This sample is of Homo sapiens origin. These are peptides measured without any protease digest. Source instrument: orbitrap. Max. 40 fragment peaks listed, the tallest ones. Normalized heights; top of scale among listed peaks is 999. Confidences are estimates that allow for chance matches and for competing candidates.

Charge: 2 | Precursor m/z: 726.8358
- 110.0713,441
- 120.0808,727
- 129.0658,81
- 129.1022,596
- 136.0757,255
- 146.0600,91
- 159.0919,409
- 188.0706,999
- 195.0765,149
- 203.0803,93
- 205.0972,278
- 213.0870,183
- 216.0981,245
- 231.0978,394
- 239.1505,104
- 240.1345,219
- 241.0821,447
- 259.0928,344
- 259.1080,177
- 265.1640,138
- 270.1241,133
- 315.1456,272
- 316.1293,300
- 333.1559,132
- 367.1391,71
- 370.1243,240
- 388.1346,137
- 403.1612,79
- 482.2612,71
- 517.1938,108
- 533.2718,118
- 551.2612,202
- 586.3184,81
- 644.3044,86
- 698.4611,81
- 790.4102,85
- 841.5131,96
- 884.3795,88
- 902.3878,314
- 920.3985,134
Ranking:
- EEEFQKELSQW	0.99
Mods: none
Explained intensity: 53%
Bond coverage: 6 of 10
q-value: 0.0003
Protein: Tuftelin-interacting protein 11 (TFIP11, Q9UBB9)
Protein positions: 215-225
Organism: Homo sapiens
Precursor neutral mass: 1451.657 Da
What each peak is: 205.10: y1, 333.16: y2, 533.27: y4, 790.41: y6, 259.09: b2, 388.13: b3, 920.40: b7, 315.15: y2-H2O, 316.13: y2-NH3, 403.16: y3-NH3, 644.30: y5-H2O, 241.08: b2-H2O, 370.12: b3-H2O, 517.19: b4-H2O, 902.39: b7-H2O, 231.10: a2, 216.10: internal SQ, 120.08: immonium F, 159.09: immonium W